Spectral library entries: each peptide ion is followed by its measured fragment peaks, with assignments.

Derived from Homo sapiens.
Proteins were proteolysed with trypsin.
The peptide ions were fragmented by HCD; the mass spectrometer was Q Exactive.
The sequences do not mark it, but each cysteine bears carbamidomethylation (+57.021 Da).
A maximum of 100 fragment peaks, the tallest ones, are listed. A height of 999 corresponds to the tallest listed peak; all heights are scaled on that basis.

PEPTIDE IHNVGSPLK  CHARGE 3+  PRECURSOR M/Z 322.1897
101.07	25	?
101.11	54	imm. K
102.06	22	?
107.06	63	?
110.07	999	imm. H
112.09	51	?
114.09	29	?
115.09	47	?
116.07	28	?
120.08	194	?
128.11	155	?
129.10	873	y1-H2O
130.09	577	y1-NH3
136.08	154	?
138.07	28	?
139.09	48	?
141.10	33	?
143.12	65	?
145.06	63	internal GS
147.11	835	y1
155.09	21	?
157.10	161	internal VG
157.11	23	?
158.09	21	?
159.11	27	?
165.08	30	?
166.06	230	?
167.08	89	internal SP-H2O
169.10	29	?
171.15	282	?
173.13	62	?
175.12	281	?
178.13	24	?
179.13	20	y3++
183.11	56	?
183.15	648	internal PL-CO
185.09	95	internal SP
186.12	116	internal NV-CO
195.08	21	?
196.11	116	?
199.14	52	?
205.11	63	?
207.09	65	?
211.14	193	internal PL
214.12	83	internal NV
218.64	59	?
223.15	86	a2
224.10	100	internal GSP-H2O
225.16	21	?
229.15	57	?
230.09	20	?
233.14	24	b2-H2O
234.12	170	?
235.08	29	?
235.15	27	?
242.11	21	internal GSP
242.19	66	y2-H2O
250.17	143	?
251.15	991	b2
252.11	245	internal HN
258.14	24	?
260.20	313	y2
262.09	20	?
271.14	22	internal NVG
272.17	95	?
273.64	26	?
280.10	27	?
280.16	32	internal SPL-H2O
288.20	20	?
298.18	22	internal SPL
306.15	52	?
308.11	28	?
309.19	54	?
312.17	21	?
316.19	84	parent-H2O+++
333.17	86	?
334.15	58	?
347.18	79	b3-H2O
348.16	56	b3-NH3
351.17	87	internal HNV
357.25	420	y3
365.19	687	b3
366.24	21	?
377.19	87	?
387.19	26	?
408.19	67	internal HNVG
422.21	29	?
436.19	65	?
436.26	21	a4
444.28	76	y4
454.21	57	?
464.26	63	b4
477.22	23	?
483.29	112	y5-H2O
493.28	32	a5
495.23	22	?
501.30	58	y5
521.28	85	b5
569.24	25	?
668.30	72	?
How sure: 0.99

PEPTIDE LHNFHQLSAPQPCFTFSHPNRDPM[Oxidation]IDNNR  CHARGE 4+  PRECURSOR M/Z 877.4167
101.07	294	imm. Q
102.05	84	?
110.07	660	imm. H
115.09	944	?
120.08	335	imm. F
126.06	110	?
129.07	85	?
129.10	343	?
130.06	92	?
130.09	248	?
136.08	470	?
138.05	86	?
147.11	238	?
159.09	327	?
166.06	88	?
167.08	58	?
169.10	57	?
171.08	84	?
171.11	65	?
175.12	308	y1
181.10	78	?
183.15	116	?
185.09	74	?
191.12	72	?
197.13	59	?
198.12	422	?
204.09	67	?
209.06	92	?
212.10	69	?
215.14	72	?
216.10	106	?
223.16	85	a2
226.08	221	?
226.12	999	?
228.13	72	?
230.09	101	?
234.12	194	?
246.32	66	?
251.15	810	b2
258.09	326	?
266.12	61	?
283.10	314	?
288.20	65	?
297.15	62	internal APQ
311.17	67	?
325.19	280	?
336.17	57	?
337.15	66	?
354.18	235	?
358.21	181	?
365.19	209	b3
382.17	268	?
389.19	106	b6++
403.20	738	y3
431.74	62	?
480.24	61	b8-H2O++
481.24	64	?
495.25	59	?
512.26	86	b4
525.27	62	?
527.24	189	internal NFHQ
621.31	100	?
637.31	69	b11++
649.32	339	b5
679.32	81	y11++
684.34	57	?
690.23	59	?
748.35	73	?
777.37	335	b6
780.37	114	?
811.40	748	y7-CH4SO
815.38	202	?
875.40	529	y7
879.41	92	?
884.92	69	?
890.45	276	b7
912.43	323	?
915.42	89	y15++
916.41	61	?
959.47	77	b8-H2O
960.47	186	b8-NH3
977.50	186	b8
979.49	92	?
985.51	82	?
1003.51	72	?
1009.50	820	?
1020.53	88	a9
1023.50	63	?
1030.51	524	b9-H2O
1048.53	552	b9
1049.52	232	?
1082.55	72	?
1085.50	115	?
1086.49	255	?
1117.49	206	y18++
1255.65	65	?
1273.62	89	b11
1359.57	259	?
1488.69	73	?
3034.19	77	?
How sure: 0.90

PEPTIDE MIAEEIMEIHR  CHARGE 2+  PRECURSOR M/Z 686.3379
101.07	39	?
102.06	71	imm. E
104.05	173	imm. M
110.07	234	imm. H
112.09	14	imm. R-NH3
115.09	29	?
120.08	222	?
129.10	195	?
130.06	15	?
130.09	29	?
131.12	23	?
136.08	137	?
143.12	35	?
147.11	88	?
147.12	16	?
155.09	19	?
155.12	17	?
157.10	24	?
158.09	22	y1-NH3
159.09	26	?
159.11	34	?
162.09	17	?
169.13	27	?
171.11	24	?
172.11	332	?
173.09	78	internal AE-CO
175.12	281	y1
183.11	68	?
183.15	21	?
185.09	19	?
185.13	22	internal IA
187.14	22	?
193.10	26	?
197.13	27	?
199.11	17	?
201.09	165	internal AE
201.12	70	?
207.80	14	?
211.11	34	?
211.14	16	?
215.14	62	internal EI-CO
217.12	33	?
217.14	999	a2
226.16	15	?
228.13	78	?
229.12	21	?
230.08	22	?
243.13	18	internal EI
244.16	30	?
245.13	245	b2
252.15	36	?
259.09	33	internal EE
261.09	35	internal ME
295.15	64	y2-NH3
312.18	74	y2
316.17	93	b3
328.19	22	?
330.13	108	internal AEE
343.16	101	?
358.49	20	?
387.91	18	?
411.22	31	?
425.26	91	y3
443.21	31	internal IAEE
457.24	28	?
504.09	22	?
554.30	71	y4
574.26	25	b5
587.35	30	?
658.39	55	?
668.31	23	y5-NH3
787.42	26	?
798.42	179	y6
800.42	22	?
885.44	22	?
916.47	91	?
927.47	169	y7
1056.51	120	y8
1058.50	23	?
1110.51	29	y9-NH3
1127.55	414	y9
How sure: 0.90